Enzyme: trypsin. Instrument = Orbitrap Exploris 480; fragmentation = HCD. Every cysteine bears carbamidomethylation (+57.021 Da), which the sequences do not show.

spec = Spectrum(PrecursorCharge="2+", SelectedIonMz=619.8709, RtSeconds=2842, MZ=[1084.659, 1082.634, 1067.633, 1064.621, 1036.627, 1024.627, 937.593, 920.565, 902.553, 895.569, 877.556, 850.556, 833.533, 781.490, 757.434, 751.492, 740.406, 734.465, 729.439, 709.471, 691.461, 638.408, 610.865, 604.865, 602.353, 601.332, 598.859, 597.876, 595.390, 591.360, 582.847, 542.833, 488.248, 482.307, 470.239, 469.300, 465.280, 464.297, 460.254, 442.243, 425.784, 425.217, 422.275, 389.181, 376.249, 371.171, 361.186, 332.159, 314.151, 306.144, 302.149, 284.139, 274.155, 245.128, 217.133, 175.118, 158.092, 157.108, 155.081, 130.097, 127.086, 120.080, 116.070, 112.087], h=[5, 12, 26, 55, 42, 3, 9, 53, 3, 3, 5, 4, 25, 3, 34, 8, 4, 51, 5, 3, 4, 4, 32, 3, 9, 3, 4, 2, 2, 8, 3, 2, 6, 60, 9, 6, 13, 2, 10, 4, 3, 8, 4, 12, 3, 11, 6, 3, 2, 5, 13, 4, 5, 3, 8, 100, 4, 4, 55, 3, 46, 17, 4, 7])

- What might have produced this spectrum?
  GPFSVIRPPLR (99%)

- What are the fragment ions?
  175.118 (y1) | 482.307 (y4) | 155.081 (b2) | 1064.621 (b10) | 920.565 (y8-NH3) | 734.465 (y6-NH3) | 127.086 (a2) | 1036.627 (a10) | 757.434 (b7) | 610.865 (precursor-H2O^2) | 1067.633 (y9-NH3) | 833.533 (y7-NH3) | 120.080 (F immonium) | 302.149 (b3) | 465.280 (y4-NH3) | 389.181 (b4) | 371.171 (b4-H2O) | 460.254 (a5) | 937.593 (y8) | 470.239 (b5-H2O) | 751.492 (y6) | 591.360 (y10^2) | 217.133 (int. PF-CO) | 112.087 (R-NH3 immonium) | 361.186 (a4) | 469.300 (y8^2) | 488.248 (b5) | 274.155 (a3) | 1084.659 (y9) | 729.439 (a7) | 284.139 (b3-H2O) | 638.408 (y5) | 157.108 (y1-H2O) | 850.556 (y7) | 158.092 (y1-NH3) | 740.406 (b7-NH3) | 425.784 (y7^2) | 245.128 (int. PF) | 376.249 (y6^2) | 601.332 (b6) | 332.159 (int. PFS) | 582.847 (y10-NH3^2) | 314.151 (int. PFS-H2O) | 464.297 (y4-H2O) | 542.833 (y9^2)